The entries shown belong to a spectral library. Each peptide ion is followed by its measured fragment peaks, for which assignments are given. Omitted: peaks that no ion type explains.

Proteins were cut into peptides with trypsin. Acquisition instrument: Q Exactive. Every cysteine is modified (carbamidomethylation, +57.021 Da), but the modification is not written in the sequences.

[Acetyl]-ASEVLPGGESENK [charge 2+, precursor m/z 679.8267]
102.055;18.8 (imm E)
114.055;2.6 (b1)
129.103;20.2 (y1-H2O)
147.113;4.0 (y1)
183.077;5.0 (b2-H2O)
199.071;19.8 (internal SE-H2O)
201.087;13.5 (b2)
217.082;18.8 (internal SE)
229.119;5.1 (internal EV)
261.156;3.8 (y2)
312.119;62.4 (b3-H2O)
316.150;3.9 (internal SEV)
330.129;100.0 (b3)
341.146;5.0 (internal PGGE)
401.204;15.2 (a4)
429.198;41.6 (b4)
477.230;5.9 (y4)
557.220;5.1 (internal PGGESE)
720.316;5.2 (y7)
799.359;3.7 (y8-H2O)
800.346;2.9 (y8-NH3)
817.369;88.6 (y8)
930.453;17.6 (y9)
How sure: confident, 99%